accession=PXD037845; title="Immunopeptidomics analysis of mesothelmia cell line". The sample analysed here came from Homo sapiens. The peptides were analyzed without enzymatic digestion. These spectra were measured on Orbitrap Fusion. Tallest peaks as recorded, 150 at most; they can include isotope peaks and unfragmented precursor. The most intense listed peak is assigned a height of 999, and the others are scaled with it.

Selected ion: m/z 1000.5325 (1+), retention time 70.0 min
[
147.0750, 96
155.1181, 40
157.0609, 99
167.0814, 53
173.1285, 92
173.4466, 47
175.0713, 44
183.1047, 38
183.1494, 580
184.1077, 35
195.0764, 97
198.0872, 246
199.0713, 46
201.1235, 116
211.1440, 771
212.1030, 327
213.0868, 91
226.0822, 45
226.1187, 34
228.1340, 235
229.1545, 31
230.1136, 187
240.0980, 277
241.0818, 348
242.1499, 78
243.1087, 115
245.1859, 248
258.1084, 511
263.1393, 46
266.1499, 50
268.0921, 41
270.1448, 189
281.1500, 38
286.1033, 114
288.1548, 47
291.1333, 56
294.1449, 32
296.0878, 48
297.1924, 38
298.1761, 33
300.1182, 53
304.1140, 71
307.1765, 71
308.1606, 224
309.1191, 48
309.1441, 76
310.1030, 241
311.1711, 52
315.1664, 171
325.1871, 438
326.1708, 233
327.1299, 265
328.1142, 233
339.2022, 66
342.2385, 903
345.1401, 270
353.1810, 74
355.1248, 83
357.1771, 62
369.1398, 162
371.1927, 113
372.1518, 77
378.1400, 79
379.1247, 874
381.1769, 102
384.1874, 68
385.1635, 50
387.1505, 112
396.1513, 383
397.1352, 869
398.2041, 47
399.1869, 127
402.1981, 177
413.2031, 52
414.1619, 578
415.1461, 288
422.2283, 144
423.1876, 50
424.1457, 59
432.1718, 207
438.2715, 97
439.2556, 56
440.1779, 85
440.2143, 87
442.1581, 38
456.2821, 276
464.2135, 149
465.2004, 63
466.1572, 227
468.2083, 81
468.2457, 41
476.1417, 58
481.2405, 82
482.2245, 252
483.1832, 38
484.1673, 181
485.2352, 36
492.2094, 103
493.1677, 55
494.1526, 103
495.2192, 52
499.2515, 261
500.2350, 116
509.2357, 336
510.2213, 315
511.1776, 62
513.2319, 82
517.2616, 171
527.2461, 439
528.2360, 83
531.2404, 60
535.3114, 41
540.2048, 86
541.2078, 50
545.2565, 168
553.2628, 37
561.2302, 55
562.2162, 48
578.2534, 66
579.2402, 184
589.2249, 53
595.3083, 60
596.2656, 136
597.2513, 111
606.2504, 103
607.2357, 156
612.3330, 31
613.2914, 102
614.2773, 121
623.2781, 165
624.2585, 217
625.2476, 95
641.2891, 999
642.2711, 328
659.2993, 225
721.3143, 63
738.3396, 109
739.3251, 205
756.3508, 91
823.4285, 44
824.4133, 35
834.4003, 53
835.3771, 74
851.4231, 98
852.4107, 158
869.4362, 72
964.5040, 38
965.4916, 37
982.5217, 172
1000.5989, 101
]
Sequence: QESSLNPLI
Est. probability: 99%
Close rivals: none
Mods: none
Monoisotopic mass: 999.5237 Da
Intensity explained: 35%
Backbone bonds with an ion: 7 of 8
Measured neutral mass: 999.525 Da
Peak identities: 641.2891 = b6-H2O, 342.2385 = y3, 414.1619 = b4-H2O, 258.1084 = b2, 527.2461 = b5-H2O, 325.1871 = int. LNP, 642.2711 = b6-NH3, 415.1461 = b4-NH3, 456.2821 = y4, 345.1401 = b3, 245.1859 = y2, 659.2993 = b6, 432.1718 = b4, 739.3251 = b7-NH3, 270.1448 = int. SSL-H2O, 230.1136 = a2, 402.1981 = int. SSLN, 982.5217 = p-H2O, 315.1664 = int. SLN, 517.2616 = a5, 545.2565 = b5, 852.4107 = b8-NH3, 286.1033 = int. ESS-H2O, 738.3396 = b7-H2O, 851.4231 = b8-H2O, 438.2715 = y4-H2O, 756.3508 = b7, 869.4362 = b8, 304.1140 = int. ESS, 439.2556 = y4-NH3, 288.1548 = int. SSL